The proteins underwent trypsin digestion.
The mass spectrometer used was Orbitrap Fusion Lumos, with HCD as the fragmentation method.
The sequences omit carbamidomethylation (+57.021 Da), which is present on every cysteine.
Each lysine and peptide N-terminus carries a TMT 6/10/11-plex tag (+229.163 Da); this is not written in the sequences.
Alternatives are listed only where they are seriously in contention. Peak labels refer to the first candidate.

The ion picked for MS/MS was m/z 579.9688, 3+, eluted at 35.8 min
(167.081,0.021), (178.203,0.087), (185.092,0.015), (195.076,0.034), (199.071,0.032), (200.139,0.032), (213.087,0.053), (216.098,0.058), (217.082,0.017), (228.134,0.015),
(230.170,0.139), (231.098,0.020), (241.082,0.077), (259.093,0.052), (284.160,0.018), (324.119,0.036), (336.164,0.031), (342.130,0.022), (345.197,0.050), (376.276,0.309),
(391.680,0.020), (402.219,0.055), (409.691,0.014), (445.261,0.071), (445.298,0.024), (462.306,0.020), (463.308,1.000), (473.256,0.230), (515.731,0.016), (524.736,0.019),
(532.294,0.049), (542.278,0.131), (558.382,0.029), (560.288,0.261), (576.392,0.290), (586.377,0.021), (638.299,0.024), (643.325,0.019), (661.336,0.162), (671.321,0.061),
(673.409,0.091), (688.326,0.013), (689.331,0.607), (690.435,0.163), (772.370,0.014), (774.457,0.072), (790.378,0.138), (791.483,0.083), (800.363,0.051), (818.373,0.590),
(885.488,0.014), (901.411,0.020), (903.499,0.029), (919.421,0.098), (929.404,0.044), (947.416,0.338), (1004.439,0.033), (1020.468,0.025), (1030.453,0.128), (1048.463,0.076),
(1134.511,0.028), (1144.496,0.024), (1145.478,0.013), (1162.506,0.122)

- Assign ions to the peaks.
  463.308 y2, 689.331 b5, 818.373 b6, 947.416 b7, 376.276 y1, 576.392 y3, 560.288 b4, 473.256 b3, 690.435 y4, 661.336 a5, 230.170 cleaved tag, 790.378 a6, 542.278 b4-H2O, 1030.453 b8-H2O, 1162.506 b9, 919.421 a7, 673.409 y4-NH3, 791.483 y5, 241.082 int(EE-H2O), 1048.463 b8, 774.457 y5-NH3, 445.261 a3, 671.321 b5-H2O, 216.098 int(TN), 402.219 b2, 213.087 int(ET-H2O), 259.093 int(EE), 800.363 b6-H2O, 345.197 b1, 532.294 a4, 929.404 b7-H2O, 200.139 int(NL-CO), 199.071 int(SE-H2O), 558.382 y3-H2O, 903.499 y6-NH3, 1134.511 a9, 1020.468 a8, 445.298 y2-H2O, 1144.496 b9-H2O, 231.098 int(ET), 217.082 int(SE), 228.134 int(NL), 1145.478 b9-NH3

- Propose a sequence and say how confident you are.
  {"DGASEEETNLSK": "99%"}